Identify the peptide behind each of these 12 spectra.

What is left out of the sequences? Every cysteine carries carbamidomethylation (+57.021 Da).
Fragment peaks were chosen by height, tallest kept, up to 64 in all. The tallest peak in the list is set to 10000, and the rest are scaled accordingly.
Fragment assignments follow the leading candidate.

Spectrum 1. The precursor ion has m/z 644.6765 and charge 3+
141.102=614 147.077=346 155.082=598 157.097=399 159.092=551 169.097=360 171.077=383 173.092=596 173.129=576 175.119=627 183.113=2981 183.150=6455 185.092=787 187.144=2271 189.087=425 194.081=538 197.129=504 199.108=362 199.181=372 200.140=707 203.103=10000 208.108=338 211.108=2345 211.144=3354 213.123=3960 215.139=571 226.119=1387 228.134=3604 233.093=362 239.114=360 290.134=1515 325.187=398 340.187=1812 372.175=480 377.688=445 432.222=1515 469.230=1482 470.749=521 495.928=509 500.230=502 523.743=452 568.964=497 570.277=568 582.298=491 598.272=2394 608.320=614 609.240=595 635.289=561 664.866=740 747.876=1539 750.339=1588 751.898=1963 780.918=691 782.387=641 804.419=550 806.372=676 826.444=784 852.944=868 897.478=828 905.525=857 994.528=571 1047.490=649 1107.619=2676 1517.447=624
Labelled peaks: y2-H2O 185.09; a2 200.14; y2 203.10; b2-NH3 211.11; b2 228.13; y3 290.13; b3 325.19; internal PIE 340.19; internal IEE 372.18; internal PIEE 469.23; y16(3+) 568.96; internal PIEEE 598.27; y14(2+) 747.88; y15(2+) 804.42; y8 826.44; y16(2+) 852.94; y9 897.48; y11 1107.62
Putative peptide: LNPIEEEPIAHKAISSPS
Confidence: 0.90
Backbone bonds with an ion: 8 of 17

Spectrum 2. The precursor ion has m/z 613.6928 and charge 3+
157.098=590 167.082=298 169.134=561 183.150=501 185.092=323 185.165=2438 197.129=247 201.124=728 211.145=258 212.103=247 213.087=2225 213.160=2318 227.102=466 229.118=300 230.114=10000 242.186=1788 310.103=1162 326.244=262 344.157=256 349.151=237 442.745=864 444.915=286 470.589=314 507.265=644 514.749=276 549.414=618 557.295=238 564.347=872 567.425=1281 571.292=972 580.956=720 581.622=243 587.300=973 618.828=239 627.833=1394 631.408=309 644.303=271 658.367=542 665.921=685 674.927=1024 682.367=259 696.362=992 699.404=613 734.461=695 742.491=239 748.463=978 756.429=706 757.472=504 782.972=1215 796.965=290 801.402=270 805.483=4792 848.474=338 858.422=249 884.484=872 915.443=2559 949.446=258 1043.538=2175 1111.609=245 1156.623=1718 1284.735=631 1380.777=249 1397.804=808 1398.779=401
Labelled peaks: a2 185.17; y2-H2O 212.10; y2-NH3 213.09; b2 213.16; y2 230.11; internal LK 242.19; b3 326.24; y3 344.16; internal NSF 349.15; b5-H2O 549.41; b5 567.43; b12(2+) 631.41; b13-H2O(2+) 665.92; b13(2+) 674.93; b14(2+) 748.46; b15-NH3(2+) 796.97; b15(2+) 805.48
Putative peptide: IVLKLKGPRAANSFNPN
Confidence: 0.90
Backbone bonds with an ion: 7 of 16

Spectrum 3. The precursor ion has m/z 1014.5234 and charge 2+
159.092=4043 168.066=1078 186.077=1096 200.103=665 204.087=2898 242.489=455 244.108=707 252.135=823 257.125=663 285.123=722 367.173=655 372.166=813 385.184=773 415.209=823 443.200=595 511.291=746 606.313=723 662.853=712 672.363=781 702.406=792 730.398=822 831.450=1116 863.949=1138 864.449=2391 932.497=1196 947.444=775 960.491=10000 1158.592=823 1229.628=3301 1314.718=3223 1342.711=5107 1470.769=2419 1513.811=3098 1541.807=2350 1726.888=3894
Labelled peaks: imm. W 159.09; internal QA 200.10; internal GW 244.11; internal AQG 257.13; internal QGW 372.17; internal QAQG 385.18; internal AQGW 443.20; internal PTAIQ 511.29; b11-H2O(2+) 606.31; b12-H2O(2+) 662.85; a6 702.41; b6 730.40; b7 831.45; b16(2+) 863.95; a8 932.50; b8 960.49; b10 1158.59; b11 1229.63; a12 1314.72; b12 1342.71; b13 1470.77; a14 1513.81; b14 1541.81; b16 1726.89
Putative peptide: IARQNFTEPTAIQAQGWP
Confidence: 0.99
Backbone bonds with an ion: 9 of 17

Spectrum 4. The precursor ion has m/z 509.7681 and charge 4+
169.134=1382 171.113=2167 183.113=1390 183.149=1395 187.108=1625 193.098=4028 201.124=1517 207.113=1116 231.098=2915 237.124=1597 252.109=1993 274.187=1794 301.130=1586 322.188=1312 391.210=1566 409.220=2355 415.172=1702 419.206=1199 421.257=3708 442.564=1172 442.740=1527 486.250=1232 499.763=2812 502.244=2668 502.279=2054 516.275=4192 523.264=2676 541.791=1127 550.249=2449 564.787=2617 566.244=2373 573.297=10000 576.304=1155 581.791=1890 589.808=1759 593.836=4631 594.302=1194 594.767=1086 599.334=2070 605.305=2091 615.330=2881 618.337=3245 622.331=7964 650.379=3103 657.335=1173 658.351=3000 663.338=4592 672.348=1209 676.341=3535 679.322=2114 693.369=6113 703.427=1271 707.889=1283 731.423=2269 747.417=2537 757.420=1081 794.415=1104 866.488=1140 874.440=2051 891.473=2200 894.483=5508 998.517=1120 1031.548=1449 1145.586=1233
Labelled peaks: a2 207.11; internal HN 252.11; y2 274.19; internal YH 301.13; b3 391.21; internal YHN 415.17; y3 421.26; b8(2+) 516.28; b9-NH3(2+) 564.79; b9(2+) 573.30; y5-NH3 605.31; b5 618.34; y5 622.33; b11-H2O(2+) 663.34; b11(2+) 672.35; y6-NH3 676.34; y6 693.37; a6 703.43; b6 731.42; y7 794.42; a7 866.49; y8-NH3 874.44; y8 891.47; b7 894.48; b8 1031.55; b9 1145.59
Putative peptide: FSRVQIYHNPTANSFRV
Confidence: 0.99
Backbone bonds with an ion: 11 of 16

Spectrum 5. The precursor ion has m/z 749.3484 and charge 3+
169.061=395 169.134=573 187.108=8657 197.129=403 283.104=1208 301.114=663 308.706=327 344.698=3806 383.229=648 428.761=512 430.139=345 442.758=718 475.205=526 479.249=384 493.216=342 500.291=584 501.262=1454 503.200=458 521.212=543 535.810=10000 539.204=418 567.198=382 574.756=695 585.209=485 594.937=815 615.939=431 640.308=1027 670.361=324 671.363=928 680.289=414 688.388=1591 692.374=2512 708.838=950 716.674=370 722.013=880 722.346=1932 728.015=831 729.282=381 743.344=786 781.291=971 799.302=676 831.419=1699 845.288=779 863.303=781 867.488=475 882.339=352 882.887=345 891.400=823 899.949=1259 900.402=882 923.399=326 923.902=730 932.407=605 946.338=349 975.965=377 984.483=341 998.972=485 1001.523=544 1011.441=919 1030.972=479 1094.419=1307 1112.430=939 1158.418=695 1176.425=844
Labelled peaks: b2-H2O 169.06; internal PV-CO 169.13; y2 187.11; internal PV 197.13; b3-H2O 283.10; b3 301.11; y4 383.23; b4-H2O 430.14; b5-CH4SO 521.21; y9(2+) 535.81; b5-H2O 567.20; b5 585.21; y12(2+) 692.37; p-CH4SO(3+) 728.02; p-H2O(3+) 743.34; b7-CH4SO 799.30; y14(2+) 831.42; b7-H2O 845.29; b7 863.30; y15(2+) 899.95; b15-H2O(2+) 923.40; b15-NH3(2+) 923.90; b15(2+) 932.41; b8-H2O 946.34; b10-CH4SO 1112.43; b10-H2O 1158.42; b10 1176.43
Putative peptide: EGNM(ox)HYDTPDIRRFDPVPA
Confidence: 0.90
Backbone bonds with an ion: 7 of 18

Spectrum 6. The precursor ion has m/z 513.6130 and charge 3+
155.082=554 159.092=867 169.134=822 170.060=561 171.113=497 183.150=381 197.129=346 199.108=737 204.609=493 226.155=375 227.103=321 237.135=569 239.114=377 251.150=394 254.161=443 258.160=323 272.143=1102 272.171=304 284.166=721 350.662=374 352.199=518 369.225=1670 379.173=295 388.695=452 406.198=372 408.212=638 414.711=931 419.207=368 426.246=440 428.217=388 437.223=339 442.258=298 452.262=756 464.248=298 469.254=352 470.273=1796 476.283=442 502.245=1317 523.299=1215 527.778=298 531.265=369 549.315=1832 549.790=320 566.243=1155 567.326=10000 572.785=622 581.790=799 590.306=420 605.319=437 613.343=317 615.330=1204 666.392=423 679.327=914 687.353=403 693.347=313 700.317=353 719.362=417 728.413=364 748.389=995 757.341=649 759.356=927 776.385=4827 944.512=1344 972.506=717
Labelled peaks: internal GP 155.08; imm. W 159.09; internal PV-CO 169.13; internal PT-CO 171.11; internal PV 197.13; internal PT 199.11; y2-H2O 254.16; a2 258.16; y2 272.17; y5(2+) 284.17; y3-NH3 352.20; y3 369.23; b6(2+) 388.70; b7-H2O(2+) 428.22; b7(2+) 437.22; b3 442.26; y4-H2O 452.26; y4 470.27; y5-H2O 549.32; y5 567.33; b4 605.32; y6 666.39; b5 719.36; a6 748.39; b6-NH3 759.36; b6 776.39; a8 944.51; b8 972.51
Putative peptide: WVRYNGPVPTPRP
Confidence: 0.99
Backbone bonds with an ion: 9 of 12

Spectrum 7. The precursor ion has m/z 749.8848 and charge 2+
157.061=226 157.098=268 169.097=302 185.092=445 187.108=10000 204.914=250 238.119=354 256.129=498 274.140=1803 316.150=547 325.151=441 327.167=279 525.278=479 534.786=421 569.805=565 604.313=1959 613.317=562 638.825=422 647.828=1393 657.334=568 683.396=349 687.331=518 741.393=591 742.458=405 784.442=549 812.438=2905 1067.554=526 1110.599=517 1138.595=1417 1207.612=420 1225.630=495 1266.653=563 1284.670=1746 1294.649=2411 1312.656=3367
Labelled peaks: internal PS-CO 157.10; y2-H2O 169.10; internal PS 185.09; y2 187.11; y3-H2O 256.13; y3 274.14; internal AAPS 327.17; b11-H2O(2+) 525.28; b12(2+) 569.81; b13-H2O(2+) 604.31; b13(2+) 613.32; b14-H2O(2+) 647.83; y8 687.33; a8 784.44; b8 812.44; b11 1067.55; a12 1110.60; b12 1138.60; b13-H2O 1207.61; b13 1225.63; a14 1284.67; b14-H2O 1294.65; b14 1312.66
Putative peptide: EGKQRAAAPSAASSPA
Confidence: 0.90
Backbone bonds with an ion: 5 of 15

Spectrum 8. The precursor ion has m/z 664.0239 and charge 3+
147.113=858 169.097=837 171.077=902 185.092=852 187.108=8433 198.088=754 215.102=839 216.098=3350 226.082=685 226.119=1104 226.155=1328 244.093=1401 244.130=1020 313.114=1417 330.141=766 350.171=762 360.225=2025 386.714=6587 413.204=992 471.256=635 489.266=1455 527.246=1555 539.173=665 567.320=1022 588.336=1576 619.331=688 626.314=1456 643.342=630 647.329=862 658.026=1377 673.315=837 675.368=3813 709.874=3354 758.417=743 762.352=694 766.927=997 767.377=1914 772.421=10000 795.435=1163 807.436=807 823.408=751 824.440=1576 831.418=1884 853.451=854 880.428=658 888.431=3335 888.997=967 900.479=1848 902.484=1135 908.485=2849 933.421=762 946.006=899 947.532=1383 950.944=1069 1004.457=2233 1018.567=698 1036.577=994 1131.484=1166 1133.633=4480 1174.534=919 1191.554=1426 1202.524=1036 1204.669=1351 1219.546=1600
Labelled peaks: y2-H2O 169.10; y2 187.11; b2 215.10; y3 350.17; y10(2+) 567.32; p-H2O(3+) 658.03; b6 673.32; y14-NH3(2+) 758.42; y14(2+) 766.93; y7 807.44; y15(2+) 824.44; b16(2+) 902.48; y8 908.49; y17(2+) 946.01; y9-H2O 1018.57; y9 1036.58; y10 1133.63; y11 1204.67
Putative peptide: VDKDQSIAPKTTRVTYPA
Confidence: 0.99
Backbone bonds with an ion: 12 of 17

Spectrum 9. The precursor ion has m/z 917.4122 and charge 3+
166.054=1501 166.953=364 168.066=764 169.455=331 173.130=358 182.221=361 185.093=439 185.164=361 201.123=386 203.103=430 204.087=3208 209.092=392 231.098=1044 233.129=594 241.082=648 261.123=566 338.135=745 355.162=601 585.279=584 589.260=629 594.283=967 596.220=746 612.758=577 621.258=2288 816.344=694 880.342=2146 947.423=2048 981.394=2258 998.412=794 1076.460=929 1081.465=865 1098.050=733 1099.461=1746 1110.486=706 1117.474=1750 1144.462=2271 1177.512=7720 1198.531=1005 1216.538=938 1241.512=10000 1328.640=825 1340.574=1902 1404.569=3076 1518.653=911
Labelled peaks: y1 166.05; internal TV-CO 173.13; internal TV 201.12; b2-NH3 209.09; y2-CH4SO 231.10; internal YP-CO 233.13; internal YP 261.12; b3-NH3 338.14; b3 355.16; y10-CH4SO(2+) 589.26; b5-NH3 596.22; y10(2+) 621.26; y7-CH4SO 816.34; y7 880.34; y8 981.39; b9-NH3 1117.47; y9 1144.46; y10-CH4SO 1177.51; y19(2+) 1198.53; b10-NH3 1216.54; y10 1241.51; b11-H2O 1328.64; y11-CH4SO 1340.57; y11 1404.57
Putative peptide: QPEEEEKYTVIYPYTARDQDEM(ox)
Confidence: 0.90
Backbone bonds with an ion: 7 of 21

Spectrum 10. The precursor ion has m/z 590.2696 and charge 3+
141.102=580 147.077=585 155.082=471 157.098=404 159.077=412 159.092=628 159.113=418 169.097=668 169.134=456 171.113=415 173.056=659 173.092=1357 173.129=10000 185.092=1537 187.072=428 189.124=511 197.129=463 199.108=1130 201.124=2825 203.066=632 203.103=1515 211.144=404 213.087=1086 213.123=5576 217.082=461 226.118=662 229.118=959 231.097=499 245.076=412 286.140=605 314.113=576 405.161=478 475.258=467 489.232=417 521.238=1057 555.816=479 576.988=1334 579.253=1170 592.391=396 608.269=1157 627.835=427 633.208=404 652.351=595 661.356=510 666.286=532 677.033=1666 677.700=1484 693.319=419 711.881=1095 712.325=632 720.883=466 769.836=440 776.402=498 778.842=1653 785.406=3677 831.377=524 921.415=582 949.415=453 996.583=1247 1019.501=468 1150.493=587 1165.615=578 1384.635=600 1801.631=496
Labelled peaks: imm. W 159.09; b2 173.06; y2 213.12; b5 579.25; b6 666.29; b12-H2O(2+) 712.33; b13-H2O(2+) 769.84; b13(2+) 778.84; b8 949.42; b10 1150.49
Putative peptide: GDSYRSPWSNKYDPP
Confidence: 0.90
Backbone bonds with an ion: 6 of 14

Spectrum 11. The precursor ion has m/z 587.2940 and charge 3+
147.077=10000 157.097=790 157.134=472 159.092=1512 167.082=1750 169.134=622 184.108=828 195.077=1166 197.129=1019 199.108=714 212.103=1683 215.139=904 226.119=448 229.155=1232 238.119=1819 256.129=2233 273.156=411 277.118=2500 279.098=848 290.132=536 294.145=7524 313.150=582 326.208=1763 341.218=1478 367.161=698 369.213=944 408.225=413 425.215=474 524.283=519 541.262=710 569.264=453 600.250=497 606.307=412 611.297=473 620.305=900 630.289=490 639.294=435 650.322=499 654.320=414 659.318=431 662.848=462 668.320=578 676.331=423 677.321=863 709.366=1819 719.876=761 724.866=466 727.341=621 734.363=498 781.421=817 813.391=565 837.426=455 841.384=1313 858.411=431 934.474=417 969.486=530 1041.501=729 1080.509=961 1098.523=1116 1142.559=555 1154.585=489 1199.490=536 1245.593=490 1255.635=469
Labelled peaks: y1 147.08; a2 184.11; b2-NH3 195.08; internal TL-H2O 197.13; internal PT 199.11; b2 212.10; internal TL 215.14; internal PSA-H2O 238.12; internal PSA 256.13; y2-NH3 277.12; y2 294.15; b3 313.15; internal PSAI 369.21; b4-H2O 408.23; b5 541.26; b12-H2O(2+) 668.32; b12(2+) 677.32; b13-H2O(2+) 724.87; internal PTLDHY 727.34; a7 813.39; b7 841.38; b8 969.49; b9-H2O 1080.51; b9 1098.52
Putative peptide: NPTLDHYKEPSAIFQ
Confidence: 0.99
Backbone bonds with an ion: 9 of 14

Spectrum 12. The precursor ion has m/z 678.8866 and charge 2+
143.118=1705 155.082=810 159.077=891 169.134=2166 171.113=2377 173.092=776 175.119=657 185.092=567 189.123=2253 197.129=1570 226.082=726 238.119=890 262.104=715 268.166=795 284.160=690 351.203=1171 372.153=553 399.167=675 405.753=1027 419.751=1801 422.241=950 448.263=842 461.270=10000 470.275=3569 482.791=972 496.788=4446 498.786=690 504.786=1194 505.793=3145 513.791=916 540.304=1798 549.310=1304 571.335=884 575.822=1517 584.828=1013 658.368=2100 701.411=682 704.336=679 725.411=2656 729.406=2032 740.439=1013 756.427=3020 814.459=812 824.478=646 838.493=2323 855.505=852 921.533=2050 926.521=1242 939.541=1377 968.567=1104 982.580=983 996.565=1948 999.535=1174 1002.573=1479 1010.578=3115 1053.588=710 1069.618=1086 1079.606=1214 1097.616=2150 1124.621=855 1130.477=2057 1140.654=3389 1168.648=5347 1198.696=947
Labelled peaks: b2 159.08; y2-H2O 171.11; y2 189.12; b3-H2O 238.12; internal PGL 268.17; internal SPV 284.16; b10(2+) 498.79; b11-H2O(2+) 540.30; b11(2+) 549.31; internal PVFRA 571.34; b12-H2O(2+) 575.82; b12(2+) 584.83; b6 658.37; a7 701.41; b7 729.41; y9 855.51; a10 968.57; b10 996.57; y10 1002.57; a11 1069.62; b11-H2O 1079.61; b11 1097.62; a12 1140.65; b12 1168.65; y12 1198.70
Putative peptide: ASPVFRAPGLTAVA
Confidence: 0.95
Not ruled out: ASPVFRAPLGTAVA (0.05)
These differ by one swap of neighbours.
Backbone bonds with an ion: 8 of 13

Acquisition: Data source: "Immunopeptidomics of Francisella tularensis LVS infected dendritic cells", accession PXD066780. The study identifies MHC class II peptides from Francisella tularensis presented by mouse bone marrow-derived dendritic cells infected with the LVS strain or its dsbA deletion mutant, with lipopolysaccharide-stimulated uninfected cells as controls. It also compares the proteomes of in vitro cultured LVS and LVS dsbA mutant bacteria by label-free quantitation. The workflow contained no protease digestion step. MS instrument: Q Exactive.